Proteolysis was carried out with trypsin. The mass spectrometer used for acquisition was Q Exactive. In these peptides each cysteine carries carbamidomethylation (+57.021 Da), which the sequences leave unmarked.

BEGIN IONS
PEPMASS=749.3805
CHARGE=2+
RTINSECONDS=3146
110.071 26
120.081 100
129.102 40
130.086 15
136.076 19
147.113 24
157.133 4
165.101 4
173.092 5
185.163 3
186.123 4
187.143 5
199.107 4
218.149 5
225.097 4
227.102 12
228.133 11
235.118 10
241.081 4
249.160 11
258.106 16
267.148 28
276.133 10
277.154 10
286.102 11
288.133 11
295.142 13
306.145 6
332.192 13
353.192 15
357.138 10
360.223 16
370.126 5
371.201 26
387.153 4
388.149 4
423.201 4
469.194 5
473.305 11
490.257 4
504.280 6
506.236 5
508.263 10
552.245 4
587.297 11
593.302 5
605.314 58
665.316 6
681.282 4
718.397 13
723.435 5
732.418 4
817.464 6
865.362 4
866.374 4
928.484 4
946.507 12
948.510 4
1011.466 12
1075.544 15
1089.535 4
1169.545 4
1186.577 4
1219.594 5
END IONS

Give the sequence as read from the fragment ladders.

A neutral mass of 1496.746 Da follows from the precursor at m/z 749.3805 with charge 2+.

y ladder, starting at 19.018 for water plus a proton, read from the C-terminus:
y1 147.113: +128.095 = K
y3 371.201: +224.088 = tentatively H + S, order unknown
y4 508.263: +137.062 = H
y5 605.314: +97.051 = P
y6 718.397: +113.083 = L/I
y7 817.464: +99.067 = V
y8 946.507: +129.043 = E
y9 1075.544: +129.037 = E
Final y -> MH+: 422.21 = an unread stretch

b series from the N-terminal end, starting value H+ (1.007):
b2 295.142: +294.135 = a gap consistent with F + F
b3 423.201: +128.059 = Q
b4 552.245: +129.044 = E
b5 681.282: +129.037 = E

That gives {294.135}QEEVLPH{224.088}K; these steps do not settle the rest. L stands for leucine or isoleucine, which have the same mass.

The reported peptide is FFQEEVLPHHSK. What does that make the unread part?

Gap 294.135 -> FF (294.137)
Gap 224.088 -> HS (224.091)
Its calculated mass is 1496.741 Da, and the precursor gives 1496.746.

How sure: 0.99
Ions assigned: 110.071: imm H, 120.081: imm F, 129.102: y1-H2O+, 130.086: y1-NH3+, 147.113: y1+, 225.097: int(HS), 235.118: int(PH), 258.106: int(QE), 267.148: a2+, 276.133: int(FQ), 295.142: b2+, 353.192: y3-H2O+, 371.201: y3+, 423.201: b3+, 490.257: y4-H2O+, 508.263: y4+, 552.245: b4+, 587.297: y5-H2O+, 593.302: y10-H2O++, 605.314: y5+, 681.282: b5+, 718.397: y6+, 817.464: y7+, 928.484: y8-H2O+, 946.507: y8+, 1075.544: y9+, 1186.577: y10-NH3+